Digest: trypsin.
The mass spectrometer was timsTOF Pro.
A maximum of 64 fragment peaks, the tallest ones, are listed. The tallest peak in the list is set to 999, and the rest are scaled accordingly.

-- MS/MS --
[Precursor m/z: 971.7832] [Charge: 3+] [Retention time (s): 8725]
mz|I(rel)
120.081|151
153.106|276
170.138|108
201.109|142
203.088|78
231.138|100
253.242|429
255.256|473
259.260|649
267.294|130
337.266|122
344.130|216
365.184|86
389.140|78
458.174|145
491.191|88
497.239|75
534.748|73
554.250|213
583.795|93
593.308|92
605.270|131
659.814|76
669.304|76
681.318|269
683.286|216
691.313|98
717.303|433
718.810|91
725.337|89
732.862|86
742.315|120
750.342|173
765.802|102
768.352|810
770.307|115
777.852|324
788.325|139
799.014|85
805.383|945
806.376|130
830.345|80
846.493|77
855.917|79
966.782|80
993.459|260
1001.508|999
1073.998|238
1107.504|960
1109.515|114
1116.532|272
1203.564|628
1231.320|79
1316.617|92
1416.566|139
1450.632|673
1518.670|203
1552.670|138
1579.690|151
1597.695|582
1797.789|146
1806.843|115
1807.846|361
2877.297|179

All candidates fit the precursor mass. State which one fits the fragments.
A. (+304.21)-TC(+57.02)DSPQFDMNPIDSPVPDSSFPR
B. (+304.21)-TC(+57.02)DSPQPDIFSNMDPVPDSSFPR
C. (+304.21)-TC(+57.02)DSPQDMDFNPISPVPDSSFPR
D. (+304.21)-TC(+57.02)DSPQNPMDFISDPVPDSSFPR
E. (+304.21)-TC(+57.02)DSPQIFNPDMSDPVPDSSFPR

Option D.

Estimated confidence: confident
What each peak is:
mz,ion
1001.508,y9
1107.504,b7
805.383,y7
768.352,b4
1450.632,b10
1203.564,y11
1597.695,b11
1116.532,y10
681.318,b3
993.459,b6
344.130,int. PMD
683.286,int. PQNPMD
750.342,b4-18
120.081,imm(F)
1579.690,b11-18
1797.789,b13
458.174,int. NPMD
1806.843,y16
691.313,y6-17
593.308,y5